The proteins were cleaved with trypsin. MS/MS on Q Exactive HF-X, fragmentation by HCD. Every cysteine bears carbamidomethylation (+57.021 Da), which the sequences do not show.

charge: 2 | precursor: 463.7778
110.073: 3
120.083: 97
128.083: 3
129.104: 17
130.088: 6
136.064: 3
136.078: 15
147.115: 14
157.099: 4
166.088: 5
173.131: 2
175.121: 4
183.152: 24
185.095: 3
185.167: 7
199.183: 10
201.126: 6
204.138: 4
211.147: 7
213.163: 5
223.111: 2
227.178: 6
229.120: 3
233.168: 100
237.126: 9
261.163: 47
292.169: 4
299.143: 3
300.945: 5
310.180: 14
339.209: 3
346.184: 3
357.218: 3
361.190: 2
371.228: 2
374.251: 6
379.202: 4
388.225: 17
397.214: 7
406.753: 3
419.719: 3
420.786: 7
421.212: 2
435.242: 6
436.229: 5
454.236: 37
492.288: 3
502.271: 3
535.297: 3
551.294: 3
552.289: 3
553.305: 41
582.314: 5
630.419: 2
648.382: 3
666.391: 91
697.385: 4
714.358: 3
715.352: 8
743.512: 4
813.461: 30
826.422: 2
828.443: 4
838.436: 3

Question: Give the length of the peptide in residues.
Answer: 8 amino acid residues.

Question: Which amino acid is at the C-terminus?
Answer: Lysine, symbol K.

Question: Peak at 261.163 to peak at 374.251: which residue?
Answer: A difference of 113.088 is observed; it matches leucine or isoleucine (L/I), residue mass 113.084.

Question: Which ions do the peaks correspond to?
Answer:
147.12	y1
310.18	y2
397.21	y3
454.24	y4
553.31	y5
666.39	y6
813.46	y7
261.16	b2
374.25	b3
129.10	y1-18
130.09	y1-17
292.17	y2-18
379.20	y3-18
436.23	y4-18
535.30	y5-18
648.38	y6-18
233.17	a2
157.10	int. VG
185.17	int. LV-28
213.16	int. LV
357.22	int. LVGS
120.08	imm. F
136.08	imm. Y

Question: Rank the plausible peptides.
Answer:
1. LFLVGSYK, probability 99%

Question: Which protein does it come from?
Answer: ATP-dependent helicase/nuclease subunit A (addA, A0AAW9JRN0, Carnobacterium maltaromaticum), residues 898 to 905.